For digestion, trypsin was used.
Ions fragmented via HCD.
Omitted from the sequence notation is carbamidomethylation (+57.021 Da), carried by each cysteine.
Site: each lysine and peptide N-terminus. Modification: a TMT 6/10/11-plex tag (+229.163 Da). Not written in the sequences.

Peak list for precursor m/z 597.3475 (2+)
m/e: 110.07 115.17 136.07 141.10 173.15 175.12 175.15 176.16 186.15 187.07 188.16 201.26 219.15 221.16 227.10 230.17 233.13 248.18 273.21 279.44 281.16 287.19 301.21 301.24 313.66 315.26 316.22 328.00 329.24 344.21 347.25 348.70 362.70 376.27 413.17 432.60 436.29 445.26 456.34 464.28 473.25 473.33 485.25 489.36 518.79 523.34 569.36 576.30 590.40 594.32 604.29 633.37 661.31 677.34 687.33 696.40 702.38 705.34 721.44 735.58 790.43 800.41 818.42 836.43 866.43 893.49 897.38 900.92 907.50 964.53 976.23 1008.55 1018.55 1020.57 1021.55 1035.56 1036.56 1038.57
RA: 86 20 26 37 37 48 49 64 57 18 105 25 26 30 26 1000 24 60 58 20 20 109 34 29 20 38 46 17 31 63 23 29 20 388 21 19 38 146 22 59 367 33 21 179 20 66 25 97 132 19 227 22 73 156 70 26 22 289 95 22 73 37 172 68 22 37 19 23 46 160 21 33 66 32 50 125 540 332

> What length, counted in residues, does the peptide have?
Length: 7 residues.

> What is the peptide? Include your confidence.
GGEMTLK
Probability correct: 99%

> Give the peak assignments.
m/z 230.17: tag ion
m/z 376.27: y1
m/z 473.25: b3
m/z 705.34: b5
m/z 604.29: b4
m/z 489.36: y2
m/z 818.42: b6
m/z 677.34: a5
m/z 445.26: a3
m/z 590.40: y3
m/z 287.19: b1
m/z 576.30: a4
m/z 721.44: y4
m/z 790.43: a6
m/z 687.33: b5-H2O
m/z 344.21: b2
m/z 316.22: a2
m/z 907.50: y6
m/z 800.41: b6-H2O